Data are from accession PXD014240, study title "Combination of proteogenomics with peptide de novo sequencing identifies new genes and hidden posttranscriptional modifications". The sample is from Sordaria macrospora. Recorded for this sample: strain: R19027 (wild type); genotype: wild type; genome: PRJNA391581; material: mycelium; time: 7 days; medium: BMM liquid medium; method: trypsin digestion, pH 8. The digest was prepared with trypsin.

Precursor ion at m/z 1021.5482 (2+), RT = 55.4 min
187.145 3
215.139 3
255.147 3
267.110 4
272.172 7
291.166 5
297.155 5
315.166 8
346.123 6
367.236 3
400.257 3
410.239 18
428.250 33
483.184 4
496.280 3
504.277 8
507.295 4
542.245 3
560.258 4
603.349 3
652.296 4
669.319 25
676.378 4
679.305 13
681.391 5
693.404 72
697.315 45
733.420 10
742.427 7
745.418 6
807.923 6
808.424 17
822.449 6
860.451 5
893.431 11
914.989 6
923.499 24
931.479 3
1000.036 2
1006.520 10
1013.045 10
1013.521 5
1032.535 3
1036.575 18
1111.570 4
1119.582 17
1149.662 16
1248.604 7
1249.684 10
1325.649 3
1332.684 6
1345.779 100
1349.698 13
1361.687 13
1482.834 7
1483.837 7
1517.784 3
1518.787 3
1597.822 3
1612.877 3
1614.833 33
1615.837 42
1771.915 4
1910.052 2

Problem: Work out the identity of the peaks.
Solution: 272.172 -> y(2) +PR, 693.404 -> y(6), 822.449 -> y(7) +E, 923.499 -> y(8) +T, 1036.575 -> y(9) +L, 1149.662 -> y(10) +L, 1345.779 -> y(12) +PV, 1482.834 -> y(13) +H, 215.139 -> b(2) +TL, 560.258 -> b(5) +SEE, 697.315 -> b(6) +H, 893.431 -> b(8) +PV, 1006.520 -> b(9) +L, 1349.698 -> b(12) +LTE, 255.147 -> y(2)-17, 676.378 -> y(6)-17, 733.420 -> y(13)-17(2+), 542.245 -> b(5)-18, 679.305 -> b(6)-18, 187.145 -> a(2), 669.319 -> a(6), 1013.045 -> precursor-17(2+), 267.110 -> int(EH), 346.123 -> int(SEE), 483.184 -> int(SEEH), 1483.837 -> y(13)+i

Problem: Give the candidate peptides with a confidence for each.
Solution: {"TLSEEHPVLLTEPPLNPR": "99%"}

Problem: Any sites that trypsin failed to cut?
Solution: It has none.

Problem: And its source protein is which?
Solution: Actin-like protein (SMACR_07827, A0A8S8ZSI6), residues 99 to 116.

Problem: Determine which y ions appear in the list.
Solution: y2, y6, y7, y8, y9, y10, y12 and y13.